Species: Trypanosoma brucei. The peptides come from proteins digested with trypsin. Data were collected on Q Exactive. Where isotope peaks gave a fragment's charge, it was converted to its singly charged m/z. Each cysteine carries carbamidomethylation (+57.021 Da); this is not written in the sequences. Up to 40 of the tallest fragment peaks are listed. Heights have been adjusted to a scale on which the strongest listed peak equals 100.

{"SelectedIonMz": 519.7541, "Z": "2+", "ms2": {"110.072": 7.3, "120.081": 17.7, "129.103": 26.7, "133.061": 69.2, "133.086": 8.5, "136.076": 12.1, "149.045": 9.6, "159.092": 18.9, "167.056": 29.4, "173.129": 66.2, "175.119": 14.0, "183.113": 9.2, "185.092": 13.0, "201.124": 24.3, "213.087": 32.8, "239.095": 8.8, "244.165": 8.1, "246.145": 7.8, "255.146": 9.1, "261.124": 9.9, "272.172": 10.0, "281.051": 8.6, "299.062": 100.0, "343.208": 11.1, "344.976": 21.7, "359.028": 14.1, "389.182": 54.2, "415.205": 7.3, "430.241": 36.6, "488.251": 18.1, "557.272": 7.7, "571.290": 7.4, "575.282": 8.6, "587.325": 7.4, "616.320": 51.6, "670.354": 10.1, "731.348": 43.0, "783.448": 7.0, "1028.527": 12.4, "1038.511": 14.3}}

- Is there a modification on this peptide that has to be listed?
  Modified: yes (cyclisation to pyroglutamate on the N-terminus).

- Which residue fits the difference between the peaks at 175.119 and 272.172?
  The match is proline (P): gap 97.053, residue mass 97.053.

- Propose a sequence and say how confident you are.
  [Gln->pyro-Glu]-QVPDWSAPR - near certain, 99%

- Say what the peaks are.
  y5 616.32; y6 731.35; y4 430.24; imm W 159.09; y1 175.12; y3 343.21; y2 272.17; a2 183.11; y2-17 255.15

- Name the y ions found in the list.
  y1, y2, y3, y4, y5 and y6.

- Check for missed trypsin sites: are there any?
  No missed cleavages.